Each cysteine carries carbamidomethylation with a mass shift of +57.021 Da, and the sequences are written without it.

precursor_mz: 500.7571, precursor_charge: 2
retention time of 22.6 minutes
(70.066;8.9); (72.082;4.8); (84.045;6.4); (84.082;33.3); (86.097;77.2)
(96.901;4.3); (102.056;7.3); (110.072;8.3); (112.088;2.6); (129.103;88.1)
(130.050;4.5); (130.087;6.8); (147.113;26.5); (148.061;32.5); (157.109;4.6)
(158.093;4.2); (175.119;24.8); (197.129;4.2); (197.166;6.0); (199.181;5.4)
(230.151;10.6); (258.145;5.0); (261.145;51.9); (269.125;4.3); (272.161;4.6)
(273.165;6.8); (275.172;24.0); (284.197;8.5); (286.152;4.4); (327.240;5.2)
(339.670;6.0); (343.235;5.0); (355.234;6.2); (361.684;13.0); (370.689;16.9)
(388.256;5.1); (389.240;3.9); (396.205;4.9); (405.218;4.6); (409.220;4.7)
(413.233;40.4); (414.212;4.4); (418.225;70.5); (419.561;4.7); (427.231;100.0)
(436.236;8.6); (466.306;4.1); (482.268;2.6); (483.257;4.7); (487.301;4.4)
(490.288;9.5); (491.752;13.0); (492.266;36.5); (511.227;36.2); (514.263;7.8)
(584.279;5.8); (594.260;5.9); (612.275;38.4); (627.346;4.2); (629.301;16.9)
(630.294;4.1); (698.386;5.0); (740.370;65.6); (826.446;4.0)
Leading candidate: (pyro)-QQRDTKLE
Reliability: 99%
Lower-ranked matches: nothing close
Modified residues: cyclisation to pyroglutamate on the N-terminus; Monoisotopic mass: 999.4985 Da; Precursor error: +1.1 ppm; Bonds covered: 4 of 7; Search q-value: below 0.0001; Protein's organism: Mus musculus; Neutral mass: 999.500 Da; Order taken from the database: Q1-D4
Peaks accounted for:
- a1+, 84.045
- immonium K-NH3, 84.082
- immonium L/I, 86.097
- immonium E, 102.056
- immonium R-NH3, 112.088
- y1-H2O+, 130.050
- y1+, 148.061
- internal TK, 230.151
- y2+, 261.145
- internal TKL, 343.235
- b6-H2O++, 361.684
- b6++, 370.689
- y3+, 389.240
- b7-H2O++, 418.225
- b7++, 427.231
- y7-H2O++, 436.236
- y4+, 490.288
- p-H2O++, 491.752
- b4+, 511.227
- a5+, 584.279
- b5-H2O+, 594.260
- b5+, 612.275
- b6+, 740.370

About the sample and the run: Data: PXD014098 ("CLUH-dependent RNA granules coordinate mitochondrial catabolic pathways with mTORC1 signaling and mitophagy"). The biological material was derived from Mus musculus. Experimental condition: material: primary hepatocytes; genotype: liver-specific Cluh knockout. Proteins were proteolysed with trypsin. Acquired on Q Exactive with HCD.